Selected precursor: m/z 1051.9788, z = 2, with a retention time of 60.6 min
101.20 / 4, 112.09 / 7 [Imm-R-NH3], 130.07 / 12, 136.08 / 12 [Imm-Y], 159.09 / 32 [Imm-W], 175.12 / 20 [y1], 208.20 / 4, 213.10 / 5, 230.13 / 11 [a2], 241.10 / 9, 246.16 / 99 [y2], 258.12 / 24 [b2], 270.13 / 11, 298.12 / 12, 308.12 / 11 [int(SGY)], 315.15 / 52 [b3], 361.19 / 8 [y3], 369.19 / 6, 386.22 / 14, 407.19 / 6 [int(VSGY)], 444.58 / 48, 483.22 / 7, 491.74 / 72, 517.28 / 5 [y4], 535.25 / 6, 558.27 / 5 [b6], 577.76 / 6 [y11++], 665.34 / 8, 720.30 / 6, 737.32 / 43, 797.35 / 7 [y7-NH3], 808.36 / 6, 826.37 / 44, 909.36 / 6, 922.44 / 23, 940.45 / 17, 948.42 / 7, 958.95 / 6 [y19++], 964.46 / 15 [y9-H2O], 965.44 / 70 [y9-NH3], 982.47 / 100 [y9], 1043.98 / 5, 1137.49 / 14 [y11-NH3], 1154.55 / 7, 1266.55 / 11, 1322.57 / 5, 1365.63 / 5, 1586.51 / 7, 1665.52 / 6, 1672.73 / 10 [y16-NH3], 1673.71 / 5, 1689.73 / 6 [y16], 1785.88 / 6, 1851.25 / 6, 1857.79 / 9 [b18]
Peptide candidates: {"WAGVSGYVEGDPAD(-h2o)AERDAR": "60%", "WAGVSGYVEGDPADAE(-h2o)RDAR": "20%", "anything else": "20%"}
The peaks do not settle the modification site.

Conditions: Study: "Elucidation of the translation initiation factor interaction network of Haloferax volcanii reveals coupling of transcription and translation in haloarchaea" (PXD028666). Sample source (organism): Haloferax volcanii. The study maps the protein-protein interaction network of archaeal translation initiation factors and RNA polymerase subunits in Haloferax volcanii. N-terminally His6-tagged baits were overproduced in deletion or wild-type strains, affinity isolated under high salt, and co-isolated proteins identified by LC-MS/MS, with DHFR-overproducing and empty-vector strains as negative controls, in three biological replicates. Sample conditions: material: cytoplasmic extract, nickel affinity eluate; extract: His6-tag co-affinity isolation, tryptic digest. Digest: trypsin. For these measurements the instrument was LTQ Orbitrap Velos and fragmentation was done by HCD.